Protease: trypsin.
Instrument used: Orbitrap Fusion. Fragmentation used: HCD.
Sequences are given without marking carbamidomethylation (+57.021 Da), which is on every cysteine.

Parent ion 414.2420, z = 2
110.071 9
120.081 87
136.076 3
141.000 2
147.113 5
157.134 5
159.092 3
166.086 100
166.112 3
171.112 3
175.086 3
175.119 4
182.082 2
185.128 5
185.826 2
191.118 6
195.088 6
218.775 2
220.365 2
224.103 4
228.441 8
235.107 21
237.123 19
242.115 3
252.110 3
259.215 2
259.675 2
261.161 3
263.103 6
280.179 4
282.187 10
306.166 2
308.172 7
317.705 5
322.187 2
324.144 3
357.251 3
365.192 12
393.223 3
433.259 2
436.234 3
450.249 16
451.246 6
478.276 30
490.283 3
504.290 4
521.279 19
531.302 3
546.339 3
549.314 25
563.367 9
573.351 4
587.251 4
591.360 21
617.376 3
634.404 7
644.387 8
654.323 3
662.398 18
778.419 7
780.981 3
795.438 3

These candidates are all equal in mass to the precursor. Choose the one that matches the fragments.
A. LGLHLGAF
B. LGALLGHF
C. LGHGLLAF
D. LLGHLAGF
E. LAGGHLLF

Candidate C.

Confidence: 98%
Peak annotations:
immonium H 110.071
immonium F 120.081
int(LA-CO) 157.134
y1 166.086
b2 171.112
int(LA) 185.128
int(GH) 195.088
y2 237.123
int(GHG) 252.110
a3 280.179
b3 308.172
b4 365.192
b5 478.276
a6 563.367
b6-H2O 573.351
b6 591.360
a7 634.404
b7-H2O 644.387
b7 662.398